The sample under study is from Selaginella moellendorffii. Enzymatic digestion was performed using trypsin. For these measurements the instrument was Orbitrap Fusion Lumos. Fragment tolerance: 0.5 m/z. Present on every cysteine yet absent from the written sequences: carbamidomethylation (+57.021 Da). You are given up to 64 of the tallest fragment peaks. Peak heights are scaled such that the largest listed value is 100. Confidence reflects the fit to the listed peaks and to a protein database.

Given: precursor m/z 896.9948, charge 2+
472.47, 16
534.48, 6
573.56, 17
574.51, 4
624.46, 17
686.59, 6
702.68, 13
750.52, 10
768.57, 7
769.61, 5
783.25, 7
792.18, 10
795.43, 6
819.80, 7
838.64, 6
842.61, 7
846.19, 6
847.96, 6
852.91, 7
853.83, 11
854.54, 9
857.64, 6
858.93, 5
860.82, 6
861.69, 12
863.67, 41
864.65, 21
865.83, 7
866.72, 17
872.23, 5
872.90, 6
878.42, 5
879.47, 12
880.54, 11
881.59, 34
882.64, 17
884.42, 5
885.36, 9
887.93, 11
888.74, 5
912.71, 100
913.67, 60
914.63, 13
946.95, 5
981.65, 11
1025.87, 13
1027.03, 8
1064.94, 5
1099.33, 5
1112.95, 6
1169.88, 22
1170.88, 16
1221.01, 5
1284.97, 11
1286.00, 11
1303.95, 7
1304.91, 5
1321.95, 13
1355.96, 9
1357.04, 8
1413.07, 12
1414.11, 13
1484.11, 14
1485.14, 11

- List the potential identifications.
  PLVAGADGSIPELTPVTR
ID confidence: almost certain, 99%
Could also be: none

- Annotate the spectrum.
  y4 472.47
y5 573.56
y5 iso1 574.51
b7 624.46
y6 686.59
b9-18 750.52
b9 768.57
y16(2+) 792.18
b10-18 863.67
b10-18 iso1 864.65
b10 881.59
b10 iso1 882.64
y8 912.71
y8 iso1 913.67
y9 1025.87
y9 iso1 1027.03
y10 1112.95
y11 1169.88
y11 iso1 1170.88
b13 1221.01
y12 1284.97
y12 iso1 1286.00
b14-18 1303.95
b14-18 iso1 1304.91
b14 1321.95
y13 1355.96
y13 iso1 1357.04
y14 1413.07
y14 iso1 1414.11
y15 1484.11
y15 iso1 1485.14

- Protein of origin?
  Beta-glucuronidase C-terminal domain-containing protein (SELMODRAFT_105931, D8S0W9), residues 460 to 477.